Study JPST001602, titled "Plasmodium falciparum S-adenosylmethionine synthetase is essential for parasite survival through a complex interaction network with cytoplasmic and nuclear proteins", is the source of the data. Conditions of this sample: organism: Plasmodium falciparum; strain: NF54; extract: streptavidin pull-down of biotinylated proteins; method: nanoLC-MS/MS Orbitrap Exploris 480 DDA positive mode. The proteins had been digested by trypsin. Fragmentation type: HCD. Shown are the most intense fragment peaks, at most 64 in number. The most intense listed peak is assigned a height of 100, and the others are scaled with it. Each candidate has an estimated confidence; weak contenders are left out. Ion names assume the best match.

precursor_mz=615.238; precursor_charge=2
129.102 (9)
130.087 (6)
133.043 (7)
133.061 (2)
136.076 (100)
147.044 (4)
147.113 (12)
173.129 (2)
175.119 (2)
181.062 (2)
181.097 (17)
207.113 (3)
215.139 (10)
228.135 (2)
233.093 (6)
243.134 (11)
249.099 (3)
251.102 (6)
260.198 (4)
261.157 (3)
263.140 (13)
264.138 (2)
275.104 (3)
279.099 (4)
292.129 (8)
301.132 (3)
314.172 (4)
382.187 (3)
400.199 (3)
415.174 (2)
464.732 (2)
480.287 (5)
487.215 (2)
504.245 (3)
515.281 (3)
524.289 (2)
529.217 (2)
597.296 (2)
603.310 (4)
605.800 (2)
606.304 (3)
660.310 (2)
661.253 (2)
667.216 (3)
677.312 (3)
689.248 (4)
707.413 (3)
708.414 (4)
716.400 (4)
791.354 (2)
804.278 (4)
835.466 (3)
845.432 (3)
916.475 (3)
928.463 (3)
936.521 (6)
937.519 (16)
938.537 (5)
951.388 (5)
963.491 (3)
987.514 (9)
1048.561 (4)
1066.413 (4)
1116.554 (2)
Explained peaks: 263.14 is y2 +PF; 400.20 is y3 +H; 677.31 is y5 +NY; 791.35 is y6 +N; 951.39 is y7 +C[Carbamidomethyl]; 1066.41 is y8 +D; 279.10 is b2 +YD; 667.22 is b5 +C[Carbamidomethyl]NN; 382.19 is y3-18; 251.10 is a2; 415.17 is int. NYH; 529.22 is int. NNYH; 133.04 is imm(C(cam)); 136.08 is imm(Y)
Candidate peptides:
1. YDC[Carbamidomethyl]NNYHPF, probability 95%
Chemical formula: C55H68N14O17S
Bonds covered: 7 of 8
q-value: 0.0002
Measured neutral mass: 1228.461 Da
Order not shown by the fragments: P8-F9